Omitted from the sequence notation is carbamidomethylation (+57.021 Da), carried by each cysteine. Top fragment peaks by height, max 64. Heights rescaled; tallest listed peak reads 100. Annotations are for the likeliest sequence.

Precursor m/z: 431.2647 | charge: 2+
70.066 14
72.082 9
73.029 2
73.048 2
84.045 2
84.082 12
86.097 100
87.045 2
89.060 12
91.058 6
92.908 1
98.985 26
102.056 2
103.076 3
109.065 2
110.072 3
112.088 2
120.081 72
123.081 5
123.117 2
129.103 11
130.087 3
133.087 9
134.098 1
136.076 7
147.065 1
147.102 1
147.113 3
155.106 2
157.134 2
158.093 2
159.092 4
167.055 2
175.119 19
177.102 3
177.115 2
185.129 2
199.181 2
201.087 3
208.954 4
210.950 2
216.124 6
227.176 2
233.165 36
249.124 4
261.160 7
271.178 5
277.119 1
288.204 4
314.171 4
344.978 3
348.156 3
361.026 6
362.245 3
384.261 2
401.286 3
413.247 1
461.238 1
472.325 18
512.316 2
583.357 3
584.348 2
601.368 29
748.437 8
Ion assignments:
y1 +R	175.119
y2 +L	288.204
y3 +L	401.286
y4 +A	472.325
y5 +E	601.368
y6 +F	748.437
b2 +LF	261.160
b4 +EA	461.238
y1-NH3	158.093
y2-NH3	271.178
y3-NH3	384.261
y5-H2O	583.357
a2	233.165
internal AL-CO	157.134
internal AL	185.129
internal LL-CO	199.181
internal EA	201.087
internal LL	227.176
internal FE-CO	249.124
internal FE	277.119
internal EAL	314.171
internal FEA	348.156
imm. E-H2O	84.045
imm. L/I	86.097
imm. E	102.056
imm. R-NH3	112.088
imm. F	120.081
Candidate peptides:
1) LFEALLR (confident)
Elemental formula: C41H68N10O10; Precursor mass error: +3.3 ppm; Backbone bonds with an ion: 6 of 6; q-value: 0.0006; Source protein: gamma-glutamyl-gamma-aminobutyrate hydrolase (NITMOv2_0185, A0A0K2G6R9); Residues: 233-239; Taxon: Nitrospira moscoviensis; Measured neutral mass: 860.515 Da

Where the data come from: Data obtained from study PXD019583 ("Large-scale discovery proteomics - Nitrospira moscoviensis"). Source organism: Nitrospira moscoviensis. Sample conditions: strain: M-1; genome: NZ_CP011801.1; material: cells; medium: NOB mineral salts medium with nitrite; setting: membrane bioreactor, steady state; extract: membrane protein fraction (DDM solubilised). Proteolytic enzyme: trypsin. Instrument used: Q Exactive.